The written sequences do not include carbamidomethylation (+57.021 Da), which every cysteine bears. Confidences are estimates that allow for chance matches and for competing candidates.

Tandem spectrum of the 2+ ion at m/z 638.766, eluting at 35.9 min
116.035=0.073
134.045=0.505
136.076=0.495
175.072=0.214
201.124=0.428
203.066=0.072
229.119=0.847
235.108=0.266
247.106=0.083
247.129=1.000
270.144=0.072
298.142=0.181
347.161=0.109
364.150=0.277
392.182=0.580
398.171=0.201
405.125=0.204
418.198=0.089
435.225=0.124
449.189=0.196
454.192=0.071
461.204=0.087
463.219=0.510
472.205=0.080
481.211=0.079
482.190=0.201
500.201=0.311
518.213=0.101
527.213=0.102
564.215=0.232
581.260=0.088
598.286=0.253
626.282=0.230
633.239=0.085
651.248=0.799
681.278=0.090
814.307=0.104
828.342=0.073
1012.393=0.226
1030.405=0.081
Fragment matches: 134.045 y1, 247.129 y2, 449.189 y4, 564.215 y5, 651.248 y6, 814.307 y7, 229.119 b2, 392.182 b3, 463.219 b4, 626.282 b5, 828.342 b7, 1030.405 b9, 116.035 y1-H2O, 633.239 y6-H2O, 1012.393 b9-H2O, 201.124 a2, 435.225 a4, 598.286 a5, 175.072 int. SD-CO, 203.066 int. SD, 235.108 int. YA, 364.150 int. EYA, 398.171 int. YAY, 405.125 int. SDN(+0.98)S, 527.213 int. EYAY, 136.076 Imm-Y
Candidate sequences: {"VEYAYSDN(+0.98)SLD": 0.99}
Mods: deamidation on N8; Elemental formula: C55H77N11O24; Theoretical neutral mass: 1275.5143 Da; Source protein: Max-like protein X (MLX, Q9UH92); Observed mass: 1275.517 Da

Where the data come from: Sample from Homo sapiens. Fragmentation: HCD.